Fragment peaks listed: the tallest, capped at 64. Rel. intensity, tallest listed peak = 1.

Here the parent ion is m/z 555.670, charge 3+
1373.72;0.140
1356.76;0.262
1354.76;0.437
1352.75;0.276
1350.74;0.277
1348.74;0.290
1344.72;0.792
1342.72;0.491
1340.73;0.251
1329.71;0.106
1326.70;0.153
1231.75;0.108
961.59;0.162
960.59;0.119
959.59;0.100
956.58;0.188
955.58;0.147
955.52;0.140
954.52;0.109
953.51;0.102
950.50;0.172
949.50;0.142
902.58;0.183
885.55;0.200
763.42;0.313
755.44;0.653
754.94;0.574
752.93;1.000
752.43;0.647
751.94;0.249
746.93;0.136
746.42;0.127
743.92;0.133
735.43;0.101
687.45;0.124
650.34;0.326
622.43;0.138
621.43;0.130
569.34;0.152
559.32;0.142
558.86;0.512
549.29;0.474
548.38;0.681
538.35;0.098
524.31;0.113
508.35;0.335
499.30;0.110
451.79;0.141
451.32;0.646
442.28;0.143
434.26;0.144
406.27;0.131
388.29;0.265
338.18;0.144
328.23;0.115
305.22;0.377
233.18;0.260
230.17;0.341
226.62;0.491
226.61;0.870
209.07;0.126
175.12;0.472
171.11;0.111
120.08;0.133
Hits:
* [TMTpro]-EDTLPTRPK[TMTpro] (0.99)
Modified residues: a TMTpro tag on the N-terminus and a TMTpro tag on K9
Elemental formula: C61[13C]14H127N15[15N]4O22
Monoisotopic mass: 1663.9754 Da
Organism: Mus musculus
Peaks accounted for:
ion	m/z
cleaved tag	305.22
a1	406.27
b1	434.26
y1	451.32
y5^2+	451.79
y2	548.38
b2	549.29
y7^2+	558.86
b7^2+	559.32
b3	650.34
y3-NH3	687.45
a4	735.43
b4	763.42
y5-NH3	885.55
y5	902.58
y8	1231.75

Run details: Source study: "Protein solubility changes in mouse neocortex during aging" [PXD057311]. The material is from Mus musculus. Neocortex tissue fractions run on short gels, in-gel trypsin digestion, TMT 18-plex labelling, pooling, basic pH reverse phase fractionation, nano C18 LC-MS/MS (90 min gradient) in data-dependent HCD mode on an Orbitrap. Sample conditions: run type: fraction series; material: neocortex; fraction: basic pH fraction 64. Digestion of the proteins employed trypsin. Instrument: Orbitrap Exploris 480, HCD.